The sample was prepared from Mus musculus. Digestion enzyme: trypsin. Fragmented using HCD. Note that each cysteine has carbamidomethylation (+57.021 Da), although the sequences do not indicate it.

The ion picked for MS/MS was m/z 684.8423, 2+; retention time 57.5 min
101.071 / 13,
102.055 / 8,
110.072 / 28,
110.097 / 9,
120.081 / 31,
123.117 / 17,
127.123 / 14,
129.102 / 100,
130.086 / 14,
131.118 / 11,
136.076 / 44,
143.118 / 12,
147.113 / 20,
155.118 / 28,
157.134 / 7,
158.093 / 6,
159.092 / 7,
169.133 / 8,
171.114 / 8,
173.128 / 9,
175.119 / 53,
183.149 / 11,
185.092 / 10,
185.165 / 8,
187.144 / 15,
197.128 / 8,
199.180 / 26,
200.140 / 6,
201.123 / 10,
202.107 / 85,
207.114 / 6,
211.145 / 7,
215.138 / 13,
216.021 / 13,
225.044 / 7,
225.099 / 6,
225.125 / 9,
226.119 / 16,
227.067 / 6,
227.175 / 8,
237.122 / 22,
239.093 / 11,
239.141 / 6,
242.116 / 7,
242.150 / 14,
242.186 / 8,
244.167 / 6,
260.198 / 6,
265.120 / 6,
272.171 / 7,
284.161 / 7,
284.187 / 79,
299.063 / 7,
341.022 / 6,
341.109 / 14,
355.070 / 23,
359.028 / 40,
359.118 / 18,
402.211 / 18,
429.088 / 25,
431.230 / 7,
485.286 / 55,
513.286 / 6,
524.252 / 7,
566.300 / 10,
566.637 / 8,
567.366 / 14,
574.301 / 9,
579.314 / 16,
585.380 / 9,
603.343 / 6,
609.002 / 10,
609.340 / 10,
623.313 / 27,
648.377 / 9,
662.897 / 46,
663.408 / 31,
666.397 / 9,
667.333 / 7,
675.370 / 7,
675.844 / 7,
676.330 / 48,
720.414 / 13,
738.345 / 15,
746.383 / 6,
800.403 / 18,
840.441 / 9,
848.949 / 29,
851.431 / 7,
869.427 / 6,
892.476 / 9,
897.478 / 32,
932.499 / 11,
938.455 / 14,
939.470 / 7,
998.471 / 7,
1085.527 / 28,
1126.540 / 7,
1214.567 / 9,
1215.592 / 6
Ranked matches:
* [Delta:H(2)C(2)]-KEFSIDVGYER (0.65)
Measured neutral mass: 1367.670 Da
Matched peaks:
102.055 → immonium E
120.081 → immonium F
127.123 → a1
136.076 → immonium Y
155.118 → b1
158.093 → y1-NH3
175.119 → y1
284.161 → b2
431.230 → b3
524.252 → y4
623.313 → y5
675.844 → p-H2O^2
676.330 → p-NH3^2
738.345 → y6
746.383 → b6
851.431 → y7
938.455 → y8
1085.527 → y9
1214.567 → y10